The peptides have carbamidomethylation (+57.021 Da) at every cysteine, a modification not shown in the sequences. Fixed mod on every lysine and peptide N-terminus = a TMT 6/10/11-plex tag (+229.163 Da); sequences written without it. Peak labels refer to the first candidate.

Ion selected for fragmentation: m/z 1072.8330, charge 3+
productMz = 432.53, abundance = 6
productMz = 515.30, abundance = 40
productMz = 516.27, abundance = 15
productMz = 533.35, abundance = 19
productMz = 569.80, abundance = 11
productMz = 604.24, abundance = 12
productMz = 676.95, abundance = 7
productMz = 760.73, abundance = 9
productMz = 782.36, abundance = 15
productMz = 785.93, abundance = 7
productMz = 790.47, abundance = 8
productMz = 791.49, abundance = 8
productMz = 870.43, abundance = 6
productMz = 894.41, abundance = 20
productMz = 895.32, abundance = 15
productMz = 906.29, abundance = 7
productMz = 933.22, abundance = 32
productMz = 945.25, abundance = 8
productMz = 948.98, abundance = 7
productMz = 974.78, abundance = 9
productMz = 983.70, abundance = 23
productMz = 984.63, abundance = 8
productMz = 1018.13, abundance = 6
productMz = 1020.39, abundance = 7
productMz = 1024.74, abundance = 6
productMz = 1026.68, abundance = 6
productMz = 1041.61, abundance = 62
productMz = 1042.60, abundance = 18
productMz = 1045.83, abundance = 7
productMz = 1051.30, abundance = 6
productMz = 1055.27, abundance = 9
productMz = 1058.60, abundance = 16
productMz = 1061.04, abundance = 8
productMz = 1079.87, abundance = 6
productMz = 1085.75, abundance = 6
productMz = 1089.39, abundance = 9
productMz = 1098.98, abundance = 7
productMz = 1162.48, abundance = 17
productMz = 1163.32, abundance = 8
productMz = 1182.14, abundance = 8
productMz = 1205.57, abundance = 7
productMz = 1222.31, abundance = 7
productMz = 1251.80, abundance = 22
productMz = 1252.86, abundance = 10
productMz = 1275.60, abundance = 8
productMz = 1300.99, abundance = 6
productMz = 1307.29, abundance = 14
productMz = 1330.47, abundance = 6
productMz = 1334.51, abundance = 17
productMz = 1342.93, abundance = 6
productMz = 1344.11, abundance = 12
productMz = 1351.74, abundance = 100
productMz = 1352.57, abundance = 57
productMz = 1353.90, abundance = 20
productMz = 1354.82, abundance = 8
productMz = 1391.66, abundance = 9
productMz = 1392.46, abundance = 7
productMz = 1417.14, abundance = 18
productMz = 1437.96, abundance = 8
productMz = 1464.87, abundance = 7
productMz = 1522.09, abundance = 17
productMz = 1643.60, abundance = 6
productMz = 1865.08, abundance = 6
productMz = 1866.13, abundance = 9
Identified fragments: 515.30 -> y4-H2O | 516.27 -> y4-H2O 13C | 533.35 -> y4 | 569.80 -> b8^2+ | 604.24 -> y5 | 760.73 -> y13-H2O^2+ or b12^2+ | 790.47 -> y6 | 894.41 -> b6 | 933.22 -> y17^2+ or b16-H2O^2+ | 974.78 -> y18-H2O^2+ or y18-NH3^2+ | 983.70 -> y18^2+ | 1020.39 -> y8 | 1041.61 -> b7 | 1042.60 -> b7 13C | 1098.98 -> b19^2+ | 1162.48 -> y21^2+ | 1205.57 -> y10 | 1251.80 -> b9 | 1252.86 -> b9 13C | 1307.29 -> b22^2+ | 1334.51 -> y11 | 1391.66 -> y12 | 1392.46 -> y12 13C | 1522.09 -> b26^2+
Call: SDMAFIFPITPASAM[+15.9949]GENADDWATEQR
Reliability: 90%
PTMs: oxidation on M15
Formula: C137[13C]4H211N34[15N]O47S2
Calculated monoisotopic mass: 3215.4743 Da
Precursor error: +0.9 ppm
Explained intensity: 46%
Cleavages seen: 12 of 26
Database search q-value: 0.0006
Residues whose order the peaks leave open: S1-I6, T10-M15, N18-A19, T24-Q26

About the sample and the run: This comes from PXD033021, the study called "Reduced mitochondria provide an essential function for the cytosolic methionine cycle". organism=Paratrimastix pyriformis. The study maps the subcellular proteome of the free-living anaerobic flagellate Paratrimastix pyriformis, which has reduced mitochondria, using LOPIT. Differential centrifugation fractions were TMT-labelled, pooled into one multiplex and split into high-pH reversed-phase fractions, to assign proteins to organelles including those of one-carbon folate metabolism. Experimental condition: material: cells; tmt channels: differential centrifugation subcellular fractions (LOPIT). Cleaved with trypsin. The mass spectrometer used was Orbitrap Fusion, with CID as the fragmentation method. Expect fragment mass errors of up to 0.5 m/z.